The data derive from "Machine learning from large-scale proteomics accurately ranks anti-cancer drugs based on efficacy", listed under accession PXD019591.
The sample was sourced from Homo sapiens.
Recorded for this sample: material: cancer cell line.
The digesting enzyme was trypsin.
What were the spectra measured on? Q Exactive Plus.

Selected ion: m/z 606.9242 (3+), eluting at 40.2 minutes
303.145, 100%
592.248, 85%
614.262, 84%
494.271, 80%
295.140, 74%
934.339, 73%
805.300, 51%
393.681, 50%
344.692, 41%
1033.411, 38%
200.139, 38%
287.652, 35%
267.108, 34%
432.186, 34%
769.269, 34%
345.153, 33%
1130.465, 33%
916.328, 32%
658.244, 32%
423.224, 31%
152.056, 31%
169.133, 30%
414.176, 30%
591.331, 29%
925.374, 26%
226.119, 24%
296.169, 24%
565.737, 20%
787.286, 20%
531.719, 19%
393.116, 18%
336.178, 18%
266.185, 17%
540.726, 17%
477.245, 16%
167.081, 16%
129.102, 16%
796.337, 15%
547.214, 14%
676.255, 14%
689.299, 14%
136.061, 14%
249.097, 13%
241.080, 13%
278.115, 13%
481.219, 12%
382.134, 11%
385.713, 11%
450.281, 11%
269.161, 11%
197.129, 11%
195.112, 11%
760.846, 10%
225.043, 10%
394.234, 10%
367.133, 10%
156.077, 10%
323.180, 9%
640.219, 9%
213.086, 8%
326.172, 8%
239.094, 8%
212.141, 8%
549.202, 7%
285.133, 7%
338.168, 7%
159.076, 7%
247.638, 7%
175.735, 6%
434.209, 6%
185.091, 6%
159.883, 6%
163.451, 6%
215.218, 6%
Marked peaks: 303.145 y2; 432.186 y3; 547.214 y4; 676.255 y5; 805.300 y6; 934.339 y7; 1033.411 y8; 1130.465 y9; 565.737 y9^2; 614.262 y10^2; 200.139 b2; 367.133 b3; 592.248 b5; 689.299 b6; 345.153 b6^2; 393.681 b7^2; 285.133 y2-18; 414.176 y3-18; 658.244 y5-18; 787.286 y6-18; 916.328 y7-18; 269.161 b3-98; 494.271 b5-98; 247.638 b5-98^2; 591.331 b6-98; 296.169 b6-98^2; 344.692 b7-98^2; 434.209 b8-18^2; 169.133 internal PV-28; 195.112 internal PP; 197.129 internal PV; 226.119 internal PQ; 249.097 internal EH-18; 267.108 internal EH; 326.172 internal PVE; 382.134 internal DEH; 393.116 internal S(ph)PQ; 423.224 internal PPVE
Match: AKS(ph)PQPPVEEEDEHF, high
Calculated monoisotopic mass: 1817.7509 Da
Error: -0.1 ppm
Intensity explained: 69%
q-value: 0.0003
Protein: Heterogeneous nuclear ribonucleoprotein U (HNRNPU, Q00839)
Location: 269-283
Taxon: Homo sapiens
Termini: one end was not made by the enzyme
Order not fixed by the main ion series: A1-K2, P4-Q5, H14-F15